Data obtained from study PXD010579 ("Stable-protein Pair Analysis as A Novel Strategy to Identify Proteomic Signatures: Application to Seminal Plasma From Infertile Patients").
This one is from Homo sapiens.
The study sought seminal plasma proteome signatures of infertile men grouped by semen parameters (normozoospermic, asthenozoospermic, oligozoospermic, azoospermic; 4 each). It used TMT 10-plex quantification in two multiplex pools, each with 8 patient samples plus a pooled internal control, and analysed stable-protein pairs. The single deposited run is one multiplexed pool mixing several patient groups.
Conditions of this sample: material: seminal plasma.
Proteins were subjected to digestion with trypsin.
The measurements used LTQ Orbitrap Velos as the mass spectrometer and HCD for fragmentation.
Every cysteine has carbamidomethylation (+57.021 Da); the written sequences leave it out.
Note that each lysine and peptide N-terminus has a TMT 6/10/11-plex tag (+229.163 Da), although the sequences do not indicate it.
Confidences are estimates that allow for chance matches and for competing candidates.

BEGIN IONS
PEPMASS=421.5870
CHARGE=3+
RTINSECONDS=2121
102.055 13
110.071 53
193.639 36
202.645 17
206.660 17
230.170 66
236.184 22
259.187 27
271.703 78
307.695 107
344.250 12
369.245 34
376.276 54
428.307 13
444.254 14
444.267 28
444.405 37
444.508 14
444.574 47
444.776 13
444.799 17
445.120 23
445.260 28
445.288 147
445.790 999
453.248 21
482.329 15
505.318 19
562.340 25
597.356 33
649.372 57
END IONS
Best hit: RLN(+0.98)SGEK (98%)
Elemental formula: C48[13C]8H97N13[15N]2O17
Theoretical neutral mass: 1261.7396 Da
Explained intensity: 20%
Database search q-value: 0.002
Source protein: Semenogelin-2 (SEMG2, Q02383)
Protein positions: 417-423
Protein's organism: Homo sapiens
Measured neutral mass: 1261.739 Da
Labelled peaks: 102.055 immonium E, 193.639 b1++, 230.170 tag ion, 307.695 b3++, 376.276 y1, 482.329 b2-NH3, 505.318 y2, 562.340 y3, 597.356 b3-NH3, 649.372 y4